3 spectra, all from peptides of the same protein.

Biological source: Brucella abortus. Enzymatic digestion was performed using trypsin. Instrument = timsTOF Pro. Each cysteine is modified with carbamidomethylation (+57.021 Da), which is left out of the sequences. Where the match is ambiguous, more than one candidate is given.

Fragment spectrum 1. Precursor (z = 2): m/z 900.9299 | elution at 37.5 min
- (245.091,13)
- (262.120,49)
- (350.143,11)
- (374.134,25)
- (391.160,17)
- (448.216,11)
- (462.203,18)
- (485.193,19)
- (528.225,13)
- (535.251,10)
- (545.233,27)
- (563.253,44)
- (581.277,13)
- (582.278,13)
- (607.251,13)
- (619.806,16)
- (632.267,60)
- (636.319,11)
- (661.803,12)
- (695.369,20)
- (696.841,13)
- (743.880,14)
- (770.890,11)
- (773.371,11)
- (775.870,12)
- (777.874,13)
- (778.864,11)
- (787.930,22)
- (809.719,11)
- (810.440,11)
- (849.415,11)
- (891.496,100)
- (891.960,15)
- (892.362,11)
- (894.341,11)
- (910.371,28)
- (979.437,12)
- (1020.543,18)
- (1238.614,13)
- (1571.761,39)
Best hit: NFEATSMEPVLGSGAYK
Estimated confidence: 0.99
Competing matches: nothing close
Peak annotations: 891.496 is y9 | 632.267 is b6-H2O | 262.120 is b2 | 563.253 is b5 | 910.371 is b8 | 545.233 is b5-H2O | 374.134 is b3-NH3 | 695.369 is y7 | 1020.543 is y10 | 462.203 is b4 | 391.160 is b3 | 619.806 is y12^2+ | 696.841 is y14-H2O^2+ | 245.091 is b2-NH3 | 582.278 is y6 | 1238.614 is y12 | 892.362 is b8-H2O | 535.251 is a5

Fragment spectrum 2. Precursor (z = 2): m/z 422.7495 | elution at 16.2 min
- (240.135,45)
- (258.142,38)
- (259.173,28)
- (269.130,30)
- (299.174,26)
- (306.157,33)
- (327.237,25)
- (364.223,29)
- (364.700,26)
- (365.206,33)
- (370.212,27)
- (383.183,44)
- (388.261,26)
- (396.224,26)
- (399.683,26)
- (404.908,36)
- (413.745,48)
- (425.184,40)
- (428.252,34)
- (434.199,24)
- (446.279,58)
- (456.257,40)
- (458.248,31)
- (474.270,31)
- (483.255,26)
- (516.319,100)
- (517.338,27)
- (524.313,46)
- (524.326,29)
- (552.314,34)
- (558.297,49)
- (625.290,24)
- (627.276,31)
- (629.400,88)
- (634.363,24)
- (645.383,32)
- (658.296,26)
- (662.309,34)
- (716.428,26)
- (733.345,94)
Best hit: QSLAGLQK
Estimated confidence: 0.95
Competing matches: nothing close
Peak annotations: 516.319 is y5 | 629.400 is y6 | 413.745 is prec-H2O^2+ | 258.142 is y2-NH3 | 428.252 is y4-NH3 | 552.314 is b6-H2O | 370.212 is internal AGLQ | 299.174 is internal GLQ | 716.428 is y7 | 388.261 is y3

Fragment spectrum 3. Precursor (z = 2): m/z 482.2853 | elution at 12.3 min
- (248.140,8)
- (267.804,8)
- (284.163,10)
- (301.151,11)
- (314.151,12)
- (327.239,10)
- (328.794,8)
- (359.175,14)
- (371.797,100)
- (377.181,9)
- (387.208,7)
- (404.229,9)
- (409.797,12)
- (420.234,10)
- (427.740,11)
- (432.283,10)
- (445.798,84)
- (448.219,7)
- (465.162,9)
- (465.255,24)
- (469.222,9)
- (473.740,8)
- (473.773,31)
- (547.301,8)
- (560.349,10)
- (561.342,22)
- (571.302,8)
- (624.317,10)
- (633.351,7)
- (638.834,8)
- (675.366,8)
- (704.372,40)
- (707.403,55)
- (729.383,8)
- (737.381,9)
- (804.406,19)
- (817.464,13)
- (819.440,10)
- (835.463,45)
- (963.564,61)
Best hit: KQFTQAIK
Estimated confidence: 0.98
Competing matches: nothing close
Peak annotations: 963.564 is prec | 707.403 is y6 | 835.463 is y7 | 704.372 is b6 | 473.773 is prec-NH3^2+ | 817.464 is b7 | 301.151 is internal TQA | 560.349 is y5 | 377.181 is internal QFT | 404.229 is b3 | 387.208 is b3-NH3 | 448.219 is internal FTQA

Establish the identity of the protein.
ABC transporter, periplasmic substrate-binding protein, hypothetical (BruAb1_0009, Q57G02).

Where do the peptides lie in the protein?
QSLAGLQK (174-181), NFEATSMEPVLGSGAYK (221-237), KQFTQAIK (424-431).

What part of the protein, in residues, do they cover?
That is 33 of 615 residues, so 5%.